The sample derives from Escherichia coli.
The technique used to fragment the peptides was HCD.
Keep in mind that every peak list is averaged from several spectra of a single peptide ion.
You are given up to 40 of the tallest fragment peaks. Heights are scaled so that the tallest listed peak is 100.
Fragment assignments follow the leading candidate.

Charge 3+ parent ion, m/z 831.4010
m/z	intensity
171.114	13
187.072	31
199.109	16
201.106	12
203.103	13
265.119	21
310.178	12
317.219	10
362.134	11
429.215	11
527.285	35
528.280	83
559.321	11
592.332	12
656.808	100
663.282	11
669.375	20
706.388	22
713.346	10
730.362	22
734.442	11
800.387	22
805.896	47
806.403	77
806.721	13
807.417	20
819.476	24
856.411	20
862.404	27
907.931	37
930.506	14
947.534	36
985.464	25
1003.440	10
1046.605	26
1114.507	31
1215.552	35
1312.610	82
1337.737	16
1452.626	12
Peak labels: y3 = 317.219, y5 = 559.321, y6 = 706.388, y7 = 819.476, y8 = 947.534, y9 = 1046.605, y10++ = 592.332, y12 = 1337.737, y12++ = 669.375, y14++ = 806.403, y8-NH3 = 930.506, a2 = 265.119
Best hit: EYCIKPM(+15.99)NC(+57.02)PGHVQIFNQGLK (fairly high)
Elemental formula: C109H170N30O31S3 | Calculated monoisotopic mass: 2491.1810 Da | Explained intensity: 27% | Backbone bonds with an ion: 9 of 20 | Protein's organism: Escherichia coli